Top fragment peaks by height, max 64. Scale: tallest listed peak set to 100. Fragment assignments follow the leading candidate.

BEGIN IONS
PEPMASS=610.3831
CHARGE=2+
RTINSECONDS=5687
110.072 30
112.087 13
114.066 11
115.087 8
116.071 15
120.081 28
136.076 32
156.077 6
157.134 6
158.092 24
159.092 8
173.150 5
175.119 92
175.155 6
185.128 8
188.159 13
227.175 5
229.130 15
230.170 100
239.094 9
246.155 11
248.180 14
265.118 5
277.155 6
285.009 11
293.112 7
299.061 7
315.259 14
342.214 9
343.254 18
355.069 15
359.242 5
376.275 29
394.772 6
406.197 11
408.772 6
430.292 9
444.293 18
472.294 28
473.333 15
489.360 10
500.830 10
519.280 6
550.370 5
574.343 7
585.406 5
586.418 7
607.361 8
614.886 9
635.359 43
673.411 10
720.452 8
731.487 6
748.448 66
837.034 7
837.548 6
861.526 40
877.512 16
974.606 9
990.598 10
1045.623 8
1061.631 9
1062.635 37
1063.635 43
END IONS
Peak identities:
230.170 → intact tag
175.119 → y1
748.448 → b4
635.359 → b3
861.526 → b5
136.076 → Y immonium
472.294 → b2
158.092 → y1-NH3
343.254 → b1
877.512 → y7
229.130 → y2-NH3
315.259 → a1
112.087 → R-NH3 immonium
406.197 → internal EYL
246.155 → y2
342.214 → y3-NH3
974.606 → b6
607.361 → a3
185.128 → internal LA
720.452 → a4
293.112 → internal EY
277.155 → internal YL
157.134 → internal LA-CO
519.280 → internal EYLL
227.175 → internal LL
359.242 → y3
585.406 → y5
265.118 → internal EY-CO
Peptide: (tmt)-LEYLLLAR - secure, 99%
Chemical formula: C55[13C]4H99N12[15N]O14; Mass error: -1.8 ppm; Backbone bonds with an ion: 7 of 7; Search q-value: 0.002; Precursor neutral mass: 1218.752 Da

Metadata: organism=Bos taurus. Sample details: material: serum. Proteolysis: trypsin. MS used: Q Exactive.